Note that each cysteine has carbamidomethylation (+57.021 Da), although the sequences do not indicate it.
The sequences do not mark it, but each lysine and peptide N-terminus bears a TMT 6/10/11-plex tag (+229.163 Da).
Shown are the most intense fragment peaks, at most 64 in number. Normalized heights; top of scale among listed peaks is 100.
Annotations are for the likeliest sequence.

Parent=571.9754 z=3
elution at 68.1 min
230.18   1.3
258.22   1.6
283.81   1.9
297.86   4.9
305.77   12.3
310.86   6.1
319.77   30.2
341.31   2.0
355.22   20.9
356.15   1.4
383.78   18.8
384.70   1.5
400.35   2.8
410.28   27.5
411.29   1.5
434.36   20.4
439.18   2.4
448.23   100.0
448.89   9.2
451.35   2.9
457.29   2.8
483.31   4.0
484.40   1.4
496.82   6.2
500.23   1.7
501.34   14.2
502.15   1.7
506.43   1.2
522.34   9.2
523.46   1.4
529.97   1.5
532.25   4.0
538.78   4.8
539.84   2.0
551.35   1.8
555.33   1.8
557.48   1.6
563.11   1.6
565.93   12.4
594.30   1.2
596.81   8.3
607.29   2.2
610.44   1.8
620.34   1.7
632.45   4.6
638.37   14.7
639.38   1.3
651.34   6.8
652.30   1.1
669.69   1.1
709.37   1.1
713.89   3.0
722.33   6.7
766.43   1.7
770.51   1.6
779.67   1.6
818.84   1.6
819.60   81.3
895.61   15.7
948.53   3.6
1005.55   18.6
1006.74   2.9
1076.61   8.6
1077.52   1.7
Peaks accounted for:
y3 +YLR 451.35
y4 +A 522.34
y5 +E 651.34
y6 +A 722.33
y7 +P 819.60
y7 2+ 410.28
y8 +E 948.53
y9 +G 1005.55
y10 +A 1076.61
y10 2+ 538.78
y11 2+ +H 607.29
b2 +GI 400.35
b3 +T 501.34
b4 +H 638.37
b4 2+ 319.77
b5 2+ +A 355.22
b6 2+ +G 383.78
b7 +E 895.61
b7 2+ 448.23
b8 2+ +P 496.82
b9 2+ +A 532.25
b10 2+ +E 596.81
b11 2+ +A 632.45
b12 2+ +Y 713.89
y3-NH3 434.36
b3-H2O 483.31
p-H2O 3+ 565.93
b3-H2O iso1 484.40
b3 iso1 502.15
y4 iso1 523.46
b4 iso1 639.38
y5 iso1 652.30
y9 iso1 1006.74
y10 iso1 1077.52
Matches:
#1 GITHAGEPAEAYLR, probability 0.99
Mods: only the fixed ones
Theoretical neutral mass: 1712.9049 Da
Matched intensity: 86%
Bond coverage: 11 of 13
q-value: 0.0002
From protein: Protein kinase domain-containing protein (PAPYR_9454, A0ABQ8U8A8)
Measured neutral mass: 1712.904 Da
Stretches of unproven order: G1-I2, L13-R14

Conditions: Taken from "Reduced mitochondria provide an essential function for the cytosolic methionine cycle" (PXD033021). Organism of origin: Paratrimastix pyriformis. Sample details: material: cells; tmt channels: differential centrifugation subcellular fractions (LOPIT). Digestion was done with trypsin. Instrument = Orbitrap Fusion; fragmentation = CID. Expect fragment mass errors of up to 0.5 m/z.